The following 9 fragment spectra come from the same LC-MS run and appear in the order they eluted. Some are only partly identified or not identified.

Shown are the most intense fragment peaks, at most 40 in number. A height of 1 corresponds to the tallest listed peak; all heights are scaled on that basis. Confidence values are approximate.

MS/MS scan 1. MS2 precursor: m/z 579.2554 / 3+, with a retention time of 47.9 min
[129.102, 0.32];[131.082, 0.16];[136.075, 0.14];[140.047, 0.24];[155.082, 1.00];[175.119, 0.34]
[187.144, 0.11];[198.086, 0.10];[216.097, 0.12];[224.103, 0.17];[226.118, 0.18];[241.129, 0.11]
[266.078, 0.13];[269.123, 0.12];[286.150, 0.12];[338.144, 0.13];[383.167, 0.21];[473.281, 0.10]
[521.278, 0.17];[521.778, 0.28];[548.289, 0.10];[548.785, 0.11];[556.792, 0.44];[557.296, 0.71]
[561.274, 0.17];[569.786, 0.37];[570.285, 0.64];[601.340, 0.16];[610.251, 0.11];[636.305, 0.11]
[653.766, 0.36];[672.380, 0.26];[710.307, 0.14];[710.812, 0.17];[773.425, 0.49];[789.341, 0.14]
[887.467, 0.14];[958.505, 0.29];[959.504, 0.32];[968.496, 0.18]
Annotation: 129.10 (y1-H2O) | 131.08 (a1) | 136.08 (Y immonium) | 198.09 (b2-H2O) | 216.10 (b2) | 610.25 (y9 2+) | 653.77 (y10 2+) | 710.31 (y11 2+) | 710.81 (y11 2+ iso1) | 789.34 (y13 2+)
Peptide: [Carbamidomethyl]-TGTISTYEHC[Carbamidomethyl]HNMK
Probability: 35%
Could also be: anything else 65%

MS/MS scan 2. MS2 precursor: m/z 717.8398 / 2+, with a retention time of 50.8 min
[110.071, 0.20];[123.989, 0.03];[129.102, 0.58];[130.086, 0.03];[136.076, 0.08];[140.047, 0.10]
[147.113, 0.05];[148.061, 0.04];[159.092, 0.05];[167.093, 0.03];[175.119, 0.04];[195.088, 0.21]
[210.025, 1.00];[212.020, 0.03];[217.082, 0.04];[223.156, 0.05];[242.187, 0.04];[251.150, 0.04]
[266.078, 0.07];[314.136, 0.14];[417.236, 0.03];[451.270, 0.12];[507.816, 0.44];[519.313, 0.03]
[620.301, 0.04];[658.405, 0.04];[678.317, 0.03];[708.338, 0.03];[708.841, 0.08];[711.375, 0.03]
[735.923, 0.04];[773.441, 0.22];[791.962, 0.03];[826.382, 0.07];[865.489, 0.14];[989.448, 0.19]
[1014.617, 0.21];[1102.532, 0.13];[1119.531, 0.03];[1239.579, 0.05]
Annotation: 110.07 (H immonium) | 136.08 (Y immonium) | 167.09 (a2) | 175.12 (y1) | 195.09 (b2) | 314.14 (b3-H2O) | 620.30 (y10 2+) | 708.34 (precursor-H2O 2+) | 708.84 (precursor-H2O 2+ iso1) | 826.38 (y7) | 989.45 (y8) | 1102.53 (y9) | 1239.58 (y10)
Peptide: HGHIYSC[Carbamidomethyl]LAGYR at M+1
Probability: 85%
Could also be: anything else 15%

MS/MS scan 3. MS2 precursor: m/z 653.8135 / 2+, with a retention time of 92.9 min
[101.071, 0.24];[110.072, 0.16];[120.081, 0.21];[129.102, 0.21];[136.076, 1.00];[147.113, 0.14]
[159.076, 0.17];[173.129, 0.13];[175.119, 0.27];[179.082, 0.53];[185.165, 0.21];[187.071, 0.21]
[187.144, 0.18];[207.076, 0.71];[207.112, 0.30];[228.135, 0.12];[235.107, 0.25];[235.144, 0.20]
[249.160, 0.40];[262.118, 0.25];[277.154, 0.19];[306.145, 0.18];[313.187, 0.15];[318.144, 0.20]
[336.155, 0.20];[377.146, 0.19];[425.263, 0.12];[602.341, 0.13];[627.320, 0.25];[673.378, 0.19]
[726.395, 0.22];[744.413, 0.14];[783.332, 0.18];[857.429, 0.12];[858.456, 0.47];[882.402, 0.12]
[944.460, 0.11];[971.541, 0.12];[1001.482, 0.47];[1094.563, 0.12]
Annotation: 110.07 (H immonium) | 136.08 (Y immonium) | 175.12 (y1) | 179.08 (a1) | 207.08 (b1) | 306.15 (b2) | 425.26 (y3) | 627.32 (y5) | 726.40 (y6) | 857.43 (y7) | 944.46 (y8) | 1001.48 (y9)
Peptide: [Carbamyl]-YVGSMVSDLHR
Probability: 85%
Could also be: anything else 15%

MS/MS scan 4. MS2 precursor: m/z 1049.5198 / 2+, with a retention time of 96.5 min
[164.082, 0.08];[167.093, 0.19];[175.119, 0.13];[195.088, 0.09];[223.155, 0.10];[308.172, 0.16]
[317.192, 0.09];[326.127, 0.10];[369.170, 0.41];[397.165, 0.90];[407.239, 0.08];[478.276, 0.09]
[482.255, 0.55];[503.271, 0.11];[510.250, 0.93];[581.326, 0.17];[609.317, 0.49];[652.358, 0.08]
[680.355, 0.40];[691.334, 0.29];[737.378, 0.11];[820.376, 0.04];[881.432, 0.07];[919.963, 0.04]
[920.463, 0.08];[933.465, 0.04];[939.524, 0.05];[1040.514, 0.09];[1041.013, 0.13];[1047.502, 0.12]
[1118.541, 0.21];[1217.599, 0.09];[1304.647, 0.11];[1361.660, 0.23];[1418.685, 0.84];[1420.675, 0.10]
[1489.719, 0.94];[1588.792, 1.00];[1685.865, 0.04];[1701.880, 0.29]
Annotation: 167.09 (GH-CO internal) | 175.12 (y1) | 195.09 (GH internal) | 308.17 (GHI internal) | 317.19 (y3) | 326.13 (MGH internal) | 369.17 (a4) | 397.17 (b4) | 407.24 (GHIV internal) | 482.26 (a5) | 503.27 (y4) | 510.25 (b5) | 581.33 (a6) | 609.32 (b6) | 652.36 (a7) | 680.36 (b7) | 691.33 (y6) | 737.38 (b8) | 820.38 (y7) | 881.43 (b10) | 919.96 (y18 2+) | 920.46 (y18 2+ iso1) | 933.47 (y8) | 1040.51 (precursor-H2O 2+) | 1041.01 (precursor-NH3 2+) | 1047.50 (y9) | 1118.54 (y10) | 1217.60 (y11) | 1304.65 (y12) | 1361.66 (y13) | 1418.69 (y14) | 1489.72 (y15) | 1588.79 (y16) | 1701.88 (y17)
Peptide: AMGHIVAGGSVANIEGMWAAR
Probability: 99%

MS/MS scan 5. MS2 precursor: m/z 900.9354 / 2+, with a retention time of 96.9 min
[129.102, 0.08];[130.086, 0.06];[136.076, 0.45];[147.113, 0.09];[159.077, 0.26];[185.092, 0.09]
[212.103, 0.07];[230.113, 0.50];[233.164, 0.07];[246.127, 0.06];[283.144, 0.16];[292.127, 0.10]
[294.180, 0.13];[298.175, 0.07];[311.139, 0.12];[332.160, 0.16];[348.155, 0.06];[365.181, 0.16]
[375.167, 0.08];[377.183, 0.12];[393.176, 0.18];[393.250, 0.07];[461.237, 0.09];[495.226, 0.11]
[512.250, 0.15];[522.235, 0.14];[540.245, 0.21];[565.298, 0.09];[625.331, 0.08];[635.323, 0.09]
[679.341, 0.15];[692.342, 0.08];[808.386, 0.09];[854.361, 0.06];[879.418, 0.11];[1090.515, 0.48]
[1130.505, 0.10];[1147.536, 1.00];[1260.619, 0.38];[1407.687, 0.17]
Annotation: 129.10 (y1-H2O) | 130.09 (y1-NH3) | 136.08 (Y immonium) | 147.11 (y1) | 159.08 (b2) | 212.10 (b3-H2O) | 230.11 (b3) | 283.14 (YF-CO internal) | 292.13 (GAY internal) | 294.18 (y2) | 311.14 (YF internal) | 365.18 (a4) | 375.17 (b4-H2O) | 393.18 (b4) | 393.25 (y3) | 512.25 (a5) | 522.24 (b5-H2O) | 540.25 (b5) | 565.30 (y5) | 635.32 (b6-H2O) | 679.34 (y6) | 692.34 (b7-H2O) | 808.39 (y7) | 879.42 (y8) | 1090.52 (y10) | 1130.51 (y11-NH3) | 1147.54 (y11) | 1260.62 (y12) | 1407.69 (y13)
Peptide: TGAYFLGPNAENGN[Deamidated]VFK at M+1
Probability: 80%
Could also be: TGAYFLGPNAEN[Deamidated]GNVFK at M+1 10%

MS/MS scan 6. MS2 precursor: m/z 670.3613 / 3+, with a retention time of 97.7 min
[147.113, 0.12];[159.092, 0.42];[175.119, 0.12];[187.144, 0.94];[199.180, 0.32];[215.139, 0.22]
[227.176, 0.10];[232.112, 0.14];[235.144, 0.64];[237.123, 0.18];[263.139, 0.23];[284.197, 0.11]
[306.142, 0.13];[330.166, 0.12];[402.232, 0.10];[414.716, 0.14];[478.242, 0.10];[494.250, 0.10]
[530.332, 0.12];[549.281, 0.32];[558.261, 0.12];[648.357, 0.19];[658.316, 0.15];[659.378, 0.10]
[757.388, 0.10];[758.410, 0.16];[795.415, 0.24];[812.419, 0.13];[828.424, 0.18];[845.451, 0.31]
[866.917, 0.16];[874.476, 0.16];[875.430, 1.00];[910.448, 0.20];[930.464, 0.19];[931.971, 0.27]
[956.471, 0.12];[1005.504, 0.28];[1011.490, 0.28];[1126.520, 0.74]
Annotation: 147.11 (y1) | 235.14 (a2) | 263.14 (b2) | 402.23 (y4) | 758.41 (y7) | 795.42 (b15-H2O 2+) | 930.46 (y9) | 931.97 (b18 2+)
Peptide: YVAAYLLATLGN[Deamidated]NKNPSAK
Probability: 55%
Could also be: anything else 45%

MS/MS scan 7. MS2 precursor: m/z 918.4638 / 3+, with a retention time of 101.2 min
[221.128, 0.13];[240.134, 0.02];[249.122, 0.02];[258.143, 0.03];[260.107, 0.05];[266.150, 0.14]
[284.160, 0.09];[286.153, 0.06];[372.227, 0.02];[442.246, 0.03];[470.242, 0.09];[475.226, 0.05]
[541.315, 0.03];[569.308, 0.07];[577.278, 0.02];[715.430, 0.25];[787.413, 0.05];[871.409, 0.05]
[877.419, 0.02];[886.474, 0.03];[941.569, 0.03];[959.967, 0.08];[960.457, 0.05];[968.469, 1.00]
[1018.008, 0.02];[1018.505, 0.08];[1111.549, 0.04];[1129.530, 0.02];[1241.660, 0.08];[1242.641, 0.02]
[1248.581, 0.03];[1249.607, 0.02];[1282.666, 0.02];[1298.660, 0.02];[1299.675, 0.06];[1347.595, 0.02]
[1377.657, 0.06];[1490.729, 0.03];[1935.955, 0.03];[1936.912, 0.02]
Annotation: 221.13 (a2) | 249.12 (b2) | 266.15 (PSV-H2O internal) | 284.16 (PSV internal) | 286.15 (VW internal) | 470.24 (PSVW internal) | 569.31 (PSVWV internal) | 871.41 (y16 2+) | 959.97 (y18-NH3 2+) | 968.47 (y18 2+) | 1018.01 (y19 2+) | 1018.51 (y19 2+ iso1) | 1248.58 (y11) | 1377.66 (y12) | 1490.73 (y13) | 1935.96 (y18)
Peptide: TFPSVWVPPGGHLESGETLNQAC[Carbamidomethyl]LR at M+1
Probability: 85%
Could also be: anything else 15%

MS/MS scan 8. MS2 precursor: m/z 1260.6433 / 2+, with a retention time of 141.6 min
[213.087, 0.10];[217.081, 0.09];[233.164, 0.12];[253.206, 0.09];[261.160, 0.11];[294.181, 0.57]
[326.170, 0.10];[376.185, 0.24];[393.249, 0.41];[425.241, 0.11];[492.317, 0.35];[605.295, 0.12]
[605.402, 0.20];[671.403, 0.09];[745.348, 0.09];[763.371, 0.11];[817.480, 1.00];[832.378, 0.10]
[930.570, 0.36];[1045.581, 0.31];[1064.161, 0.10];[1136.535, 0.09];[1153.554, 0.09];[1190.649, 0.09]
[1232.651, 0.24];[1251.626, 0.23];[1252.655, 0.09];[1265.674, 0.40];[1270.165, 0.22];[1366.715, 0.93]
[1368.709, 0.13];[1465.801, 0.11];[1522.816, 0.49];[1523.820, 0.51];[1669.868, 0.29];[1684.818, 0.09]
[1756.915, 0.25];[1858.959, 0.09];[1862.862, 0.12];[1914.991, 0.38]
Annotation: 213.09 (PD internal) | 217.08 (DT internal) | 233.16 (a2) | 261.16 (b2) | 294.18 (y2) | 326.17 (DLP internal) | 376.19 (b3) | 393.25 (y3) | 425.24 (PDIV internal) | 492.32 (y4) | 605.30 (b5) | 605.40 (y5) | 745.35 (b7-H2O) | 763.37 (b7) | 817.48 (y7) | 832.38 (b8-H2O) | 930.57 (y8) | 1045.58 (y9) | 1136.54 (b11-NH3) | 1153.55 (b11) | 1190.65 (y10-H2O) | 1251.63 (precursor-NH3 2+) | 1265.67 (y11) | 1366.72 (y12) | 1465.80 (y13) | 1522.82 (y14) | 1523.82 (y14 iso1) | 1669.87 (y15) | 1756.92 (y16) | 1914.99 (y18)
Peptide: FLDTQGTSFGVTGYDLPDIVVFK at M+1
Probability: 99%

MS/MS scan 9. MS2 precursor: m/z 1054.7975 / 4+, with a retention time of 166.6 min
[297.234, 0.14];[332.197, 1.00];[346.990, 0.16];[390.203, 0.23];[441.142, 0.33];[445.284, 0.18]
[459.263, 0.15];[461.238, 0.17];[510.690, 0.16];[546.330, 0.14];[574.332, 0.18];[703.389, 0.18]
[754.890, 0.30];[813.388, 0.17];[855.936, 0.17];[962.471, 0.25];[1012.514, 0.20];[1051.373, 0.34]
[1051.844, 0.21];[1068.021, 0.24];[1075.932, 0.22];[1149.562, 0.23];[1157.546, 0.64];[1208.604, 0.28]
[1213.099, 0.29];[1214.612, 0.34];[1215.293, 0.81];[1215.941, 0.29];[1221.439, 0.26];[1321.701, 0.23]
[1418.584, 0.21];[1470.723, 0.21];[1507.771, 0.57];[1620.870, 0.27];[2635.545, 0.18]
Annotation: 332.20 (b3) | 390.20 (FLE internal) | 445.28 (b4) | 459.26 (PTFL internal) | 546.33 (a5) | 574.33 (b5) | 703.39 (y5) | 1208.60 (y9) | 1213.10 (b21 2+) | 1214.61 (y30 3+) | 1321.70 (y10) | 1507.77 (y11) | 1620.87 (y12)
Peptide: ALFLEPTFLMLDEPTNHLDLNAVIWLDNYLQNWKK at M+1
Probability: 70%
Could also be: ALFLEPTFLMLDEPTN[Deamidated]HLDLNAVIWLDNYLQNWKK 10%; ALFLEPTFLMLDEPTNHLDLN[Deamidated]AVIWLDNYLQNWKK 10%
Either deamidation, or the instrument picked a heavier isotope.

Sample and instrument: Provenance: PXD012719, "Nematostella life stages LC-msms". Origin (species): Nematostella vectensis. Cleaved with trypsin. Instrument = Q Exactive; fragmentation = HCD.